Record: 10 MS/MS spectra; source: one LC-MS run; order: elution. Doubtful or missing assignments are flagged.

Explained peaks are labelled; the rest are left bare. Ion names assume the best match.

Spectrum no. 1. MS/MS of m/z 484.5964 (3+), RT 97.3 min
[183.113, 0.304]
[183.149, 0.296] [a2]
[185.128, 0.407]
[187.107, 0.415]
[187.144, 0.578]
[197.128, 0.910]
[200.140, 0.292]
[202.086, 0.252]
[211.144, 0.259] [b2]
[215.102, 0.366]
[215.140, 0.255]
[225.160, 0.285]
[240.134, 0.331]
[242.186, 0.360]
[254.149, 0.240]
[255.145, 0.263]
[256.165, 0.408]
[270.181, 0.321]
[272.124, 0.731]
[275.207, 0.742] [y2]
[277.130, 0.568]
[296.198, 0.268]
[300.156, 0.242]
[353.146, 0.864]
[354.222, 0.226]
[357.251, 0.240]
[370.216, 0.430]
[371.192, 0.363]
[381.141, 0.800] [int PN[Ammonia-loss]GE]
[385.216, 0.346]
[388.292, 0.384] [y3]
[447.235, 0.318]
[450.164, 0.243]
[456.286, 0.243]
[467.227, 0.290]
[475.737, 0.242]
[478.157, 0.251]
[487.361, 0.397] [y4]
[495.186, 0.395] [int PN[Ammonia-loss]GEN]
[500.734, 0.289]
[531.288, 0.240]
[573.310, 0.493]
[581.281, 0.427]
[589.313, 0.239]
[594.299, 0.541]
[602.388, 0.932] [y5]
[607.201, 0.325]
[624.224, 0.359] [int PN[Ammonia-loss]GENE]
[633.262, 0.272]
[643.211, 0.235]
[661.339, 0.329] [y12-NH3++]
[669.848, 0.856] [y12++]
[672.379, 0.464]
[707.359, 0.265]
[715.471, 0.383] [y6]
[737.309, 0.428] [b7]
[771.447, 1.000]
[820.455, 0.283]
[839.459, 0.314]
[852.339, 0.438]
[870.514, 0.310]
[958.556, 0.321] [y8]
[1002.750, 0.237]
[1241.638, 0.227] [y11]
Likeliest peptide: IPN[Ammonia-loss]GENELDVLKK 70% or none of these 30%

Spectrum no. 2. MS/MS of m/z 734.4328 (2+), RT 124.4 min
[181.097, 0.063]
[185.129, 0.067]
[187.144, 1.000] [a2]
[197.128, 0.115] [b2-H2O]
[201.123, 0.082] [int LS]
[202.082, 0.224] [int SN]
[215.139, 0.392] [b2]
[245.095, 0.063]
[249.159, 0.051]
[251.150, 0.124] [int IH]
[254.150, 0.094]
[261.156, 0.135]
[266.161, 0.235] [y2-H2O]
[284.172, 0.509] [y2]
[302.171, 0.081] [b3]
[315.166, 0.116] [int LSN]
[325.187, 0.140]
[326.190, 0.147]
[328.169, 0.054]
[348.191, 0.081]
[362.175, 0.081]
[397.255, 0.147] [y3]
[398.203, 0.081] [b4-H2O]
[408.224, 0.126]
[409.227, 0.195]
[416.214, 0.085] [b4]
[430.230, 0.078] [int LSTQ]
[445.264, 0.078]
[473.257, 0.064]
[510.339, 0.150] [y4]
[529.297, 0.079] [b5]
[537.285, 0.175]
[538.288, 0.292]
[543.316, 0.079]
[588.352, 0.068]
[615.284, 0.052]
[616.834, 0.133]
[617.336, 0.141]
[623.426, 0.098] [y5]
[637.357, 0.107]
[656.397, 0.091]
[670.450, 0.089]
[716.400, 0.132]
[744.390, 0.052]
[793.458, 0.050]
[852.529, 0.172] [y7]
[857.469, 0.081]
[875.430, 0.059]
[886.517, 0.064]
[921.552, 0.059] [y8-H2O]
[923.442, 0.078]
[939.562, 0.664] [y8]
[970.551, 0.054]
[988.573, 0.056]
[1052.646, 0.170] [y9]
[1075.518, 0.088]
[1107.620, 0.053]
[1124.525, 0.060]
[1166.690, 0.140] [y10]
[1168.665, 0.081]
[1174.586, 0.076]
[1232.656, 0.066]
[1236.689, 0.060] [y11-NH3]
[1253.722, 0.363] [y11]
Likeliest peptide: TLSNLSTQLLIHK 99%
Elemental formula: C65H114N18O20
Calculated monoisotopic mass: 1466.8457 Da
Intensity explained: 58%
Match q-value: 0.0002
Peptide ends: one end was not made by the enzyme

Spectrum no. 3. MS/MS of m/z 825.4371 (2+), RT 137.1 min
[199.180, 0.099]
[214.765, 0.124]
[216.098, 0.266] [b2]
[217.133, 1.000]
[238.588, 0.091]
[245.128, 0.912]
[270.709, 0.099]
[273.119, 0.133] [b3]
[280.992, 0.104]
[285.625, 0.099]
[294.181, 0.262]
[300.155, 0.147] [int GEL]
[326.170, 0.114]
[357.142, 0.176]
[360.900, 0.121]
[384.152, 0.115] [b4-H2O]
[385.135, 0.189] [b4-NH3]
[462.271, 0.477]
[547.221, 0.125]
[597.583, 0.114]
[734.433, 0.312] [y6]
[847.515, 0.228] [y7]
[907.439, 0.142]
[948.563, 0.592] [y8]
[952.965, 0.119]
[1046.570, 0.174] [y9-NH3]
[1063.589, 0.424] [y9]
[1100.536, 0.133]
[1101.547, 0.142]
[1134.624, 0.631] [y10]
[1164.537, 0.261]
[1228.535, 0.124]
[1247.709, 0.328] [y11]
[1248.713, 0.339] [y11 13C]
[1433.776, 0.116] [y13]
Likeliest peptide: TNGELADTLGNFIKR as its M+1 isotope 99%
Elemental formula: C71H117N21O24
Calculated monoisotopic mass: 1647.8580 Da
Intensity explained: 45%
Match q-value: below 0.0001

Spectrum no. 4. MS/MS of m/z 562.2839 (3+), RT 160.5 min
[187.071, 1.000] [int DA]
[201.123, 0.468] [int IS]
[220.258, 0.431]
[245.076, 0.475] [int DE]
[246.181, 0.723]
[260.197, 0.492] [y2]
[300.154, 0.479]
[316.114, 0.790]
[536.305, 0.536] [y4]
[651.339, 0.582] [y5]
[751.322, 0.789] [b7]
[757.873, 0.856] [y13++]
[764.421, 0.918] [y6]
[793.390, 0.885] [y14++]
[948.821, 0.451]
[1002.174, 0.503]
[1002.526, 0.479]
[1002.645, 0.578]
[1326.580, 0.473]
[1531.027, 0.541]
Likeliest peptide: VADQISDAVLDEFIK and a sodium ion in place of a proton (+21.982 Da), position not fixed by the fragments 90%

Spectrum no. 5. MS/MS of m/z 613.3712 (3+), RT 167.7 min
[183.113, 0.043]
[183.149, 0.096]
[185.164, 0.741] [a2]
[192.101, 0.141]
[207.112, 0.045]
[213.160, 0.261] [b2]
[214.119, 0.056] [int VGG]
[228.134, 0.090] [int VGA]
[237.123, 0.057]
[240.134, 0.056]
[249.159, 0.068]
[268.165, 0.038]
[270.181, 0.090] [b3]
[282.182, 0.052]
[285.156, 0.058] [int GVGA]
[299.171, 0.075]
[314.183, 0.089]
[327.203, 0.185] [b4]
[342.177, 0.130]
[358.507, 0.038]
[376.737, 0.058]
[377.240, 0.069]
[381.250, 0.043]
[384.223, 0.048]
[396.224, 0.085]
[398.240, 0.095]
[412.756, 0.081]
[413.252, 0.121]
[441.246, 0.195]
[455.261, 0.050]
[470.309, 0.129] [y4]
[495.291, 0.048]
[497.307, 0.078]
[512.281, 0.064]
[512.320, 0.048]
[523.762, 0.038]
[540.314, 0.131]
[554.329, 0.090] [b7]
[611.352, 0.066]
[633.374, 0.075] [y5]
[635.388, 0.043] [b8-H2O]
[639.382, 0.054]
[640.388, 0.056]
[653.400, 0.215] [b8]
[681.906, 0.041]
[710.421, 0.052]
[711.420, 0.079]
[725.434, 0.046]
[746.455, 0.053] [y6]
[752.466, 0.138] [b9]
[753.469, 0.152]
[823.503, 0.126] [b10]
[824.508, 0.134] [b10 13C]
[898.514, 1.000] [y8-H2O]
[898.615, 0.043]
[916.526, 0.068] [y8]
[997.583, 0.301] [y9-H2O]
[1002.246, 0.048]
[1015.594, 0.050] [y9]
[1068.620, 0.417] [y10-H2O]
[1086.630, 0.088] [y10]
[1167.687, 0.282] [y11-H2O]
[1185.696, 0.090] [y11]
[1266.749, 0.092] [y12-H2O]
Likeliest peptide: IVGGVGAVVAVST[Dehydrated]LYPVVR 55% or IVGGVGAVVAVS[Dehydrated]TLYPVVR 30%
Localization is not certain.

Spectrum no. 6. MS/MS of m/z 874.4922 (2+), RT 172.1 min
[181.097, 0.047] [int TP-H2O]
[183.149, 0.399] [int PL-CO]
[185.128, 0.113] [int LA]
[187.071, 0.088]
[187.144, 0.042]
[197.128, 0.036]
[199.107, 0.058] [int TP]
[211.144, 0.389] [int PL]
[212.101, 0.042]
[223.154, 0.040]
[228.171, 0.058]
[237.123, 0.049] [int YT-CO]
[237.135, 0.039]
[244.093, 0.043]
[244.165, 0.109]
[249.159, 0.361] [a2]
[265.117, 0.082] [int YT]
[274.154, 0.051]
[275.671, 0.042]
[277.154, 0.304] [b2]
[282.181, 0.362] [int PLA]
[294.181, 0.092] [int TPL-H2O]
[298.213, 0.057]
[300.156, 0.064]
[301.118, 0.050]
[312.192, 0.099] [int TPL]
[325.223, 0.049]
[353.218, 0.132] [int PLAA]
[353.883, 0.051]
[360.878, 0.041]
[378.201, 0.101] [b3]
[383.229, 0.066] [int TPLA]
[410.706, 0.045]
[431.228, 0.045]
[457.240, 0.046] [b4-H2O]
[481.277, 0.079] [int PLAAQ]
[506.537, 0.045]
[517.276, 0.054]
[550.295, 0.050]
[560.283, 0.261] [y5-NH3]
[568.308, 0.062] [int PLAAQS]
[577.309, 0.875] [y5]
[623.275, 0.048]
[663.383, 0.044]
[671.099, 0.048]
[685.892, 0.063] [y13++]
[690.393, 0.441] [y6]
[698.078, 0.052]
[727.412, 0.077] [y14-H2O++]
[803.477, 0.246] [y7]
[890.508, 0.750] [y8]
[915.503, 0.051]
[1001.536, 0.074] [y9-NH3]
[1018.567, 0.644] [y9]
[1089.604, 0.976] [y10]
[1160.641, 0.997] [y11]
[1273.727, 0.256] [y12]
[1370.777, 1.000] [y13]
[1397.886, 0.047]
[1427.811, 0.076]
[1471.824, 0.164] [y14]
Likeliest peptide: IYTPLAAQSILPGFTR 99%
Elemental formula: C82H130N20O22
Calculated monoisotopic mass: 1746.9669 Da
Intensity explained: 87%
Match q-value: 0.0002
Peptide ends: one end was not made by the enzyme

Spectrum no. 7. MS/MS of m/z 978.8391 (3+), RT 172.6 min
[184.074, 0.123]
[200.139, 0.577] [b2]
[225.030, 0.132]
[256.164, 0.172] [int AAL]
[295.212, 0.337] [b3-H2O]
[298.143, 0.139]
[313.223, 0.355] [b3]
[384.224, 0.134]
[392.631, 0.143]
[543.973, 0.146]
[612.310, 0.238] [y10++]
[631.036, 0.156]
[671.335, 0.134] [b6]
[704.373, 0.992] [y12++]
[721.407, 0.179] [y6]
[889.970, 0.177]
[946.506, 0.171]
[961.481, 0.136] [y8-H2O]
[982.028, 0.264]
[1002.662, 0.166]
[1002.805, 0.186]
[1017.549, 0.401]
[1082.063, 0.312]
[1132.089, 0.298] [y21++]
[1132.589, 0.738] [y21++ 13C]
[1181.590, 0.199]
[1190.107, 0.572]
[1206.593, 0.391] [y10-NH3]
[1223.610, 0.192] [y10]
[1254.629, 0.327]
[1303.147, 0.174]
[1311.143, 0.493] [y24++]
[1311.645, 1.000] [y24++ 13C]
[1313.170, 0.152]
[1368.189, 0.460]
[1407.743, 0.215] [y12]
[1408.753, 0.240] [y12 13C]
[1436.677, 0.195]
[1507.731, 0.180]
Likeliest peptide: AKINEDTEAALAALDALPFEEGRGYLR as its M+1 isotope 60% or none of these 40%

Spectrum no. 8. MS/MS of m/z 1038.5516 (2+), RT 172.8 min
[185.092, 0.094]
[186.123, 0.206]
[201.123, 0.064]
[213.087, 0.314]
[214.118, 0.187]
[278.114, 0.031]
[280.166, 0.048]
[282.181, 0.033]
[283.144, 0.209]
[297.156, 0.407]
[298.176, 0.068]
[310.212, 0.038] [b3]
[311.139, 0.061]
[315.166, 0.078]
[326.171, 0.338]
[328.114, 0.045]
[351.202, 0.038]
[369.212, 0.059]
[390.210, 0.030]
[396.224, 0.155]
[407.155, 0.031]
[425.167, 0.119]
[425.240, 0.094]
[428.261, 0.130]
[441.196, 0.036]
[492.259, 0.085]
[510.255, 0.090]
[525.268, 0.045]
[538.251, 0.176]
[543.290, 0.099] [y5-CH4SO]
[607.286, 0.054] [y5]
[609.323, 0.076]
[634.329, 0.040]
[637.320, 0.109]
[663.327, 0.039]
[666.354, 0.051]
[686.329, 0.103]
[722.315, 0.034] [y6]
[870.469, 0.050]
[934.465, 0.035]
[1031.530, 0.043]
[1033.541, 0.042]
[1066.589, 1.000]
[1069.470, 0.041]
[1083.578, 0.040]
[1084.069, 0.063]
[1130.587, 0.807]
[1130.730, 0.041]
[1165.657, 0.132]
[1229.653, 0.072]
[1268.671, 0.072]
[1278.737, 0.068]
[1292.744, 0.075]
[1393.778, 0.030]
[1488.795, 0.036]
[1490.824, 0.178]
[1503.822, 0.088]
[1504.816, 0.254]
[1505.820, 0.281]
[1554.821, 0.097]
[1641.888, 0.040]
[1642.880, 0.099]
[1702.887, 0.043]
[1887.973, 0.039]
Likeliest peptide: IPVIQKDGKFQVDM[Oxidation]DAVR as its M+1 isotope 45% or none of these 55%

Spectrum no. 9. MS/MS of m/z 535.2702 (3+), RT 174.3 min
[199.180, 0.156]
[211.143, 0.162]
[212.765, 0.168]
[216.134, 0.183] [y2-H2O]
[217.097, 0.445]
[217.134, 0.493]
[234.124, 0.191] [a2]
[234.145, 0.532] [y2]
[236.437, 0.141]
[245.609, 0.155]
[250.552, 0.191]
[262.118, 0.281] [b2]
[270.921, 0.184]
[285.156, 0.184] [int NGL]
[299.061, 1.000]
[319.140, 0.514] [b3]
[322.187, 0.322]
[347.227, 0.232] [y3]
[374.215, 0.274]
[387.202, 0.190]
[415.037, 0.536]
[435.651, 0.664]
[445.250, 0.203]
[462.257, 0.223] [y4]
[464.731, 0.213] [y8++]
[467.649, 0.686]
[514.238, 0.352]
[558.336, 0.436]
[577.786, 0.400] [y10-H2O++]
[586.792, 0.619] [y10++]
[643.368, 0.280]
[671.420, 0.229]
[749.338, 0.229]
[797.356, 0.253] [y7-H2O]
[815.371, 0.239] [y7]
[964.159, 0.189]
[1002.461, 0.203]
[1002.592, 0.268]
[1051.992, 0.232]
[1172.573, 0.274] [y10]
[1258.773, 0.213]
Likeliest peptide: FNGLPFLESIDLSK + an aluminium ion in place of three protons (+23.958 Da) (site open) 90%

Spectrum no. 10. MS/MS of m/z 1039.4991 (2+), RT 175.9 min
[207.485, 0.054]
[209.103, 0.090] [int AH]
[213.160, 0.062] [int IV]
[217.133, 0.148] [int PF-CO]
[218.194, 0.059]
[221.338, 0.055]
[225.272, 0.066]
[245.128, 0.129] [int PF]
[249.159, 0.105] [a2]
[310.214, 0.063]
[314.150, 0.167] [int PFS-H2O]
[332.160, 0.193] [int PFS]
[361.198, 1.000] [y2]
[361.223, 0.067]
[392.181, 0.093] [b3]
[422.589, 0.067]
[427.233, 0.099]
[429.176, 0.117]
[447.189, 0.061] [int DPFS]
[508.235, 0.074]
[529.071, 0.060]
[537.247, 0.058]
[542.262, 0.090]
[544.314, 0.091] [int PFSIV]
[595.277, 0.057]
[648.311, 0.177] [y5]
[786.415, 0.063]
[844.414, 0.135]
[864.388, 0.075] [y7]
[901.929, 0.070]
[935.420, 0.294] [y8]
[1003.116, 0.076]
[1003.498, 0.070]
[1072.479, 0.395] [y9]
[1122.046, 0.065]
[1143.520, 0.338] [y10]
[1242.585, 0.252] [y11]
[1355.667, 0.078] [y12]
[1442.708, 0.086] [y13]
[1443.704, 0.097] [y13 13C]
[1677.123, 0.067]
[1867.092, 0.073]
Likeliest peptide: LYDPFSIVAHATDATDWR 99%
Elemental formula: C95H136N24O29
Calculated monoisotopic mass: 2076.9905 Da
Intensity explained: 71%
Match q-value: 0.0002
Peptide ends: one end was not made by the enzyme

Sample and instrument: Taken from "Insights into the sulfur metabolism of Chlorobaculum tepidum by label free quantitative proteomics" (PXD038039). Material from Chlorobaculum tepidum TLS was analysed. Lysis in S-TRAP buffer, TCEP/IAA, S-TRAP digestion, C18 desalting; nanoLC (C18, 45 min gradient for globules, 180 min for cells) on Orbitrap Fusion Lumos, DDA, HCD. Sample conditions: material: whole cell lysate; time: 40 hours post incubation. The digest was prepared with trypsin. Tandem mass spectra were obtained by HCD.